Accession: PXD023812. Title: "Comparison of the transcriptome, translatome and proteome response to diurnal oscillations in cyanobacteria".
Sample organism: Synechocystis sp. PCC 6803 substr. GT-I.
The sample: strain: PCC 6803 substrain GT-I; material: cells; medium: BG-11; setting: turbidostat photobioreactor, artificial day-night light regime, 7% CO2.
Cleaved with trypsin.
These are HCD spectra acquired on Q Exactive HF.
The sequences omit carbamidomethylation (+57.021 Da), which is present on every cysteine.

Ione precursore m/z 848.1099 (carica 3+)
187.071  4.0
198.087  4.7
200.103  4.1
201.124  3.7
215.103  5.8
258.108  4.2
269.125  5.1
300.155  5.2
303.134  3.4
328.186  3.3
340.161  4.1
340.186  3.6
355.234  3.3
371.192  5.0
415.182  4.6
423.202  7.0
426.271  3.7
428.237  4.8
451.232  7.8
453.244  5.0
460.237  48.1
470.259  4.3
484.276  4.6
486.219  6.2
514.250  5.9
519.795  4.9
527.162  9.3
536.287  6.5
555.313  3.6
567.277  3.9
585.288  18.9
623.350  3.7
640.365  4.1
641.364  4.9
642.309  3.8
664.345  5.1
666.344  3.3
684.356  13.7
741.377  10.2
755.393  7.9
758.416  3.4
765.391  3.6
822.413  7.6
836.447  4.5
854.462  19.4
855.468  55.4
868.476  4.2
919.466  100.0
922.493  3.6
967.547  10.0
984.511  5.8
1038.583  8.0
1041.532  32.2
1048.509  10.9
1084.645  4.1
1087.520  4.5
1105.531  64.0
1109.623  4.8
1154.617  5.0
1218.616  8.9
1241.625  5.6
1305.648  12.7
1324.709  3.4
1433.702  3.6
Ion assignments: 423.202: y3 | 536.287: y4 | 664.345: y5 | 765.391: y6 | 822.413: y7 | 919.466: y8 | 460.237: y8++ | 1048.509: y9 | 1105.531: y10 | 1218.616: y11 | 1305.648: y12 | 1433.702: y13 | 215.103: b2 | 328.186: b3 | 514.250: b5 | 585.288: b6 | 684.356: b7 | 741.377: b8 | 854.462: b9 | 967.547: b10 | 1038.583: b11 | 1109.623: b12 | 1324.709: b14 | 758.416: y7-CH4SO | 855.468: y8-CH4SO | 428.237: y8-CH4SO++ | 451.232: y8-H2O++ | 984.511: y9-CH4SO | 1041.532: y10-CH4SO | 1087.520: y10-H2O | 1154.617: y11-CH4SO | 567.277: b6-H2O | 666.344: b7-H2O | 836.447: b9-H2O | 187.071: int. GE | 200.103: int. AQ | 201.124: int. SI | 258.108: int. GEA | 300.155: int. LGE | 355.234: int. GIIA | 371.192: int. LGEA | 415.182: int. DLGE
Suggested sequence: VDLGEAVGIIAAQSIGEPGTQLTM[+15.9949]R
Assignment confidence: secure
Mods: oxidation on M24
Elemental formula: C108H184N30O38S
Explained intensity: 84%
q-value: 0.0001
Source protein: DNA-directed RNA polymerase subunit beta' (rpoC2, P73334)
Residues: 307-331
Precursor neutral mass: 2541.308 Da